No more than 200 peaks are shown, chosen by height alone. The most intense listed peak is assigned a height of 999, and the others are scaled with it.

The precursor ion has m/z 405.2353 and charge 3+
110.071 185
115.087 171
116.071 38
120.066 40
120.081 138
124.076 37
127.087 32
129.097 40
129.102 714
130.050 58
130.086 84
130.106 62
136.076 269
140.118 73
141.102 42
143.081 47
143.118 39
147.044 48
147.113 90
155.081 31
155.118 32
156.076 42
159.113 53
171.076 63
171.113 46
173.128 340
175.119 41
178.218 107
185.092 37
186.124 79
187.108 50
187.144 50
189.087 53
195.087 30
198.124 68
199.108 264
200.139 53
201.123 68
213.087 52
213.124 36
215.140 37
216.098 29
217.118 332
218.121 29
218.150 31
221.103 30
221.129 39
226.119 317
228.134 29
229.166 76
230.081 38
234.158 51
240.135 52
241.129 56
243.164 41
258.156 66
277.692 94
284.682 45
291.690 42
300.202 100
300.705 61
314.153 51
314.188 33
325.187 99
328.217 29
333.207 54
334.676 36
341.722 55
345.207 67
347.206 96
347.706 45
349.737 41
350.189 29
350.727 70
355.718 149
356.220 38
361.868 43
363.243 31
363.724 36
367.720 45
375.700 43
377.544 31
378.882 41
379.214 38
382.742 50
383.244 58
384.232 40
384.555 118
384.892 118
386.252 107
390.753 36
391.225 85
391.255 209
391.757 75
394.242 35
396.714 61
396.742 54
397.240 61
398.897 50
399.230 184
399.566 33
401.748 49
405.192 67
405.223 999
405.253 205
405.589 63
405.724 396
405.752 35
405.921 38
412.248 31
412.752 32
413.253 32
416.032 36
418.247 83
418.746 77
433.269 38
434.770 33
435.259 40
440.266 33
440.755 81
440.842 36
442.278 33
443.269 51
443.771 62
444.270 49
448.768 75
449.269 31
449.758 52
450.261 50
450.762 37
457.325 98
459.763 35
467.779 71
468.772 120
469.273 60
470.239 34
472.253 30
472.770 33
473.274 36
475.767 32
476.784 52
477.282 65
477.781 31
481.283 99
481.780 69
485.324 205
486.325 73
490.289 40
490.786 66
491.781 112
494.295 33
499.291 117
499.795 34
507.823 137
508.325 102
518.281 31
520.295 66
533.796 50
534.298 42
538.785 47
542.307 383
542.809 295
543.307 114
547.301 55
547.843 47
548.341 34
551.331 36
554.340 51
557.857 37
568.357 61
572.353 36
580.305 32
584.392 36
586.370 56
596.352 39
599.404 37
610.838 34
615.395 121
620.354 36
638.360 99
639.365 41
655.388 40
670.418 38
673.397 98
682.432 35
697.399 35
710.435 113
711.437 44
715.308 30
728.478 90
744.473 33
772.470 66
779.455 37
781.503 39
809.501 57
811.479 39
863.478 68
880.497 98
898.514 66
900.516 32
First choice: TRKVPQVSTPT (99%)
Modified residues: none
Elemental formula: C52H92N16O17
Calculated monoisotopic mass: 1212.6826 Da
Share of listed intensity explained: 17%
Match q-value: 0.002
Taxon: Bos taurus
Order taken from the database: T1-R2
Peak labels: y2 (217.118) | y2-H2O (199.108) | b4 (485.324) | p-H2O+++ (399.230) | b6++ (355.718) | b9++ (499.291) | b6 (710.435) | b3 (386.252) | internal VPQ (325.187) | a4 (457.325) | b6-NH3++ (347.206) | b8++ (448.768) | b4 iso1 (486.325) | b2 (258.156) | b7 (809.501) | b2-NH3 (241.129) | b7-NH3++ (396.742) | b4-H2O++ (234.158) | b6-NH3++ iso1 (347.706) | b6 iso1 (711.437) | b5++ (291.690) | b4++ (243.164) | y1 (120.066) | b9-H2O++ (490.289) | a7 (781.503) | b6++ iso1 (356.220) | a6 (682.432) | b9++ iso1 (499.795) | p-H2O+++ iso1 (399.566) | b8++ iso1 (449.269) | y2 iso1 (218.121)

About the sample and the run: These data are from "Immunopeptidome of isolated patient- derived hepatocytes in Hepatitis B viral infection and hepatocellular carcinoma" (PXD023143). The biological source of the sample is Homo sapiens. Measurement was carried out with no protease digestion. Fragmentation was carried out by HCD, with Orbitrap Fusion Lumos as the instrument.